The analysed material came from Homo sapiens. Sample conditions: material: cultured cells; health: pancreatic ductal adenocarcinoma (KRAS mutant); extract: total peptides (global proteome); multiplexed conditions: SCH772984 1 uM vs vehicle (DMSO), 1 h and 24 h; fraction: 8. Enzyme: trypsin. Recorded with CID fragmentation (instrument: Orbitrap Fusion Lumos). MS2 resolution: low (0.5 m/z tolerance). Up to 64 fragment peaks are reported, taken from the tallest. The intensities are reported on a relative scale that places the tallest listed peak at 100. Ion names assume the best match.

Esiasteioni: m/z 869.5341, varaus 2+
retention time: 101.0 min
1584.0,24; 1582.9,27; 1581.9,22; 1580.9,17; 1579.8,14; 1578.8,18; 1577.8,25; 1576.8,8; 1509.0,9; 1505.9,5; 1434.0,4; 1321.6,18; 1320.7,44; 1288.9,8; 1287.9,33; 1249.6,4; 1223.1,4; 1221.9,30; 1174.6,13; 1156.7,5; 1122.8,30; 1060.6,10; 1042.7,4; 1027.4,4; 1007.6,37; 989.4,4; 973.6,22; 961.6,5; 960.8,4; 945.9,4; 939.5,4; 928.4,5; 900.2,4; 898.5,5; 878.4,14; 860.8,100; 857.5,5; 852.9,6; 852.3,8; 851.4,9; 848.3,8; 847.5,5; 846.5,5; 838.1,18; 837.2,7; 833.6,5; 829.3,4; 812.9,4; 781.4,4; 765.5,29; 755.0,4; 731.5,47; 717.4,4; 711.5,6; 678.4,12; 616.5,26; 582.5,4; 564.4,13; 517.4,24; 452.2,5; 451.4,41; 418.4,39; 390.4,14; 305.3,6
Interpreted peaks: y1 +K[+304.2071] (451.4) | y2 +L (564.4) | y3 +N (678.4) | y4 +S (765.5) | y5 +L (878.4) | y6 +E (1007.6) | y7 +D (1122.8) | y8 +V (1221.9) | y9 +V (1320.7) | b1 +[+304.2071]-I (418.4) | b2 +V (517.4) | b3 +V (616.5) | b4 +D (731.5) | b6 +EL (973.6) | b7 +S (1060.6) | b8 +N (1174.6) | b9 +L (1287.9) | b7-H2O (1042.7) | b8-H2O (1156.7) | a1 (390.4) | p-H2O(2+) (860.8) | y1 13C (452.2) | b9 13C (1288.9) | y9 13C (1321.6)
Candidate peptides:
1. [+304.2071]-IVVDELSNLK[+304.2071] (near certain, 99%)
Modified residues: a TMTpro tag on the N-terminus and a TMTpro tag on K10
Molecular formula: C66[13C]14H138N14[15N]4O23
Bond coverage: 9 of 9
Source protein: ASNSD1 upstream open reading frame protein (ASDURF, L0R819)
Taxon: Homo sapiens
Neutral mass: 1737.054 Da
Residues whose order the peaks leave open: none